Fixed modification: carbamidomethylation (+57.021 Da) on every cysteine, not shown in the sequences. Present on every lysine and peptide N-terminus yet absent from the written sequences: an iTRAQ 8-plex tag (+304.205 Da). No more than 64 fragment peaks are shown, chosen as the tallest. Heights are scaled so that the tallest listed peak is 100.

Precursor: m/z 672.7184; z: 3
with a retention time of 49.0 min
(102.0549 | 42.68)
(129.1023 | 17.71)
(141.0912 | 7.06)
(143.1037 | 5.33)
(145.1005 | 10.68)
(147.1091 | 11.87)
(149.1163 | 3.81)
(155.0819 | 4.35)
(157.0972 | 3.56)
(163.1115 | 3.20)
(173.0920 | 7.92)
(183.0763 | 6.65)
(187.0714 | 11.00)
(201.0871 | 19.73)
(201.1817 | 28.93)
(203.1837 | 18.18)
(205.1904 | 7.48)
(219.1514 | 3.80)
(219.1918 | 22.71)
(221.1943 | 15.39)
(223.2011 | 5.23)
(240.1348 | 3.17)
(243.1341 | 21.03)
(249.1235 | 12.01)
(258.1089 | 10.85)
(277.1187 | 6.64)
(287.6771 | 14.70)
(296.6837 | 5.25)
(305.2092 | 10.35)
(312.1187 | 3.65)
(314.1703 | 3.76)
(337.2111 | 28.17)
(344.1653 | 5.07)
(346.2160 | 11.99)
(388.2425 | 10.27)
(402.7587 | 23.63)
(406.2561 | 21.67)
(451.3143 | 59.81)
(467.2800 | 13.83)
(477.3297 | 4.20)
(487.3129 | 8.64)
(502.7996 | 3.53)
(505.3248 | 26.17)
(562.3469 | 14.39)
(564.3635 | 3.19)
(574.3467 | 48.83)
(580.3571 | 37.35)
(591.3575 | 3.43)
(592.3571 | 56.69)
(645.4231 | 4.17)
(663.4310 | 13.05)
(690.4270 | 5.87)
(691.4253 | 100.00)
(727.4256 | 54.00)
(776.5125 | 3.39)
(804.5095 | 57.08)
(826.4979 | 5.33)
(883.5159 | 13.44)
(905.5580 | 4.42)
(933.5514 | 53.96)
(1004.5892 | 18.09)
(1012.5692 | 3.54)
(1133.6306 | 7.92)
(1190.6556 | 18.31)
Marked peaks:
| m/z | ion |
|---|---|
| 691.4253 | b(4) |
| 451.3143 | y(1) |
| 804.5095 | b(5) |
| 592.3571 | b(3) |
| 727.4256 | y(3) |
| 933.5514 | b(6) |
| 574.3467 | b(3)-H2O |
| 102.0549 | immonium E |
| 580.3571 | y(2) |
| 505.3248 | b(2) |
| 406.2561 | b(1) |
| 243.1341 | LE internal |
| 201.0871 | EA internal |
| 1190.6556 | b(9) |
| 1004.5892 | b(7) |
| 129.1023 | GV-CO internal |
| 562.3469 | y(2)-H2O |
| 883.5159 | y(5) |
| 663.4310 | a(4) |
| 249.1235 | FE-CO internal |
| 187.0714 | EG internal |
| 258.1089 | AEG internal |
| 305.2092 | cleaved tag |
| 487.3129 | b(2)-H2O |
| 173.0920 | EA-CO internal |
| 1133.6306 | b(8) |
| 183.0763 | EA-H2O internal |
| 277.1187 | FE internal |
| 826.4979 | y(4) |
| 905.5580 | a(6) |
| 477.3297 | a(2) |
| 314.1703 | LEA internal |
| 157.0972 | GV internal |
| 776.5125 | a(5) |
| 564.3635 | a(3) |
Peptide call: TVSVLEAEGVFEK (prob. 0.99)
Share of listed intensity explained: 74% | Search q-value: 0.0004 | Neutral mass: 2015.133 Da

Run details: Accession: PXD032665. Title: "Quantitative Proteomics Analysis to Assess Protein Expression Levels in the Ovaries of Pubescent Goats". The biological material was derived from Capra hircus. Conditions of this sample: strain: Anhui white goat; material: ovary; itraq mix: prepubertal and pubertal ovaries. The sample was digested using trypsin. Instrument = Q Exactive HF.